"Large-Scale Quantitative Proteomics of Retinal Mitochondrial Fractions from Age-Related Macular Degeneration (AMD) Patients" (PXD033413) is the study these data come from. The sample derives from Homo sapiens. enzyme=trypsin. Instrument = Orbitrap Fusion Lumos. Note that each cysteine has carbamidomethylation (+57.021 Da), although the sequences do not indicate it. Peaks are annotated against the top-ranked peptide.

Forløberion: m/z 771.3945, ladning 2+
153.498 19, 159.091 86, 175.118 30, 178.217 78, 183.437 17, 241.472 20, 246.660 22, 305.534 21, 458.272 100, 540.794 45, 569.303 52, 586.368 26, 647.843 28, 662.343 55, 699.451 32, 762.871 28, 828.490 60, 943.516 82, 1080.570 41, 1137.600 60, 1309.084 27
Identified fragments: 159.091 [W immonium]; 175.118 [y1]; 458.272 [y4]; 540.794 [y9^2+]; 569.303 [y10^2+]; 586.368 [y5]; 662.343 [y11^2+]; 699.451 [y6]; 828.490 [y7]; 943.516 [y8]; 1080.570 [y9]; 1137.600 [y10]
Top candidate: FAWGHDELKPVSR
Confidence in the match: near certain
Could also be: none
Modified residues: none; Monoisotopic mass: 1540.7787 Da; Cleavages seen: 9 of 12; Source protein: Endoplasmic reticulum mannosyl-oligosaccharide 1,2-alpha-mannosidase (MAN1B1, Q9UKM7); Residues: 267-279; Species: Homo sapiens; Order not shown by the fragments: F1-A2, P10-S12